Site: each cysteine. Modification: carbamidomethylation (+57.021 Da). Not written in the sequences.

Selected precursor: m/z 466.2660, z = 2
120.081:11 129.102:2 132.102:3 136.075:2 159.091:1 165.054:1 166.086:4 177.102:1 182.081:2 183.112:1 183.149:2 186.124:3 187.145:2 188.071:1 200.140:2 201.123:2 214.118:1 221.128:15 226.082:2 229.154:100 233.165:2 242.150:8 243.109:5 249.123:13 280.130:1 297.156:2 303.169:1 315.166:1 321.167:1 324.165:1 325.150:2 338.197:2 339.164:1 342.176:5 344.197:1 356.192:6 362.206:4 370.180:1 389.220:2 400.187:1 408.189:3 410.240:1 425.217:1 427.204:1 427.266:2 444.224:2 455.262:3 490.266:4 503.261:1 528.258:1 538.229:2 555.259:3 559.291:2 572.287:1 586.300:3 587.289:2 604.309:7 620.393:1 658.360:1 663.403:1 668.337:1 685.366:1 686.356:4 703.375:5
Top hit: TFIQNVPL
ID confidence: 99%
Lower-ranked matches: nothing close
Modified residues: none
Chemical formula: C44H70N10O12
Calculated mass: 930.5175 Da
Error: -0.0 ppm
Species: Homo sapiens
Order taken from the database: T1-F2
Identified fragments:
120.08,imm F
132.10,y1
186.12,int(NV-CO)
214.12,int(NV)
221.13,a2
229.15,y2
242.15,int(IQ)
243.11,int(QN)
249.12,b2
342.18,int(QNV)
344.20,b3-H2O
356.19,int(IQN)
362.21,b3
389.22,int(FIQ)
455.26,int(IQNV)
490.27,b4
503.26,int(FIQN)
586.30,b5-H2O
604.31,b5
685.37,b6-H2O
686.36,b6-NH3
703.38,b6

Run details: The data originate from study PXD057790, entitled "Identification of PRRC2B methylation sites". The sample originates from Homo sapiens. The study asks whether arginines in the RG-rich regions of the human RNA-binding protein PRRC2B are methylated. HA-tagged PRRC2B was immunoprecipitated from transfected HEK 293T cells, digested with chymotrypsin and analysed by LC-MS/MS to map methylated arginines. Experimental condition: strain: HEK 293T; extract: chymotrypsin digest. Digestion: chymotrypsin. The mass spectrometer used was Q Exactive, with HCD as the fragmentation method.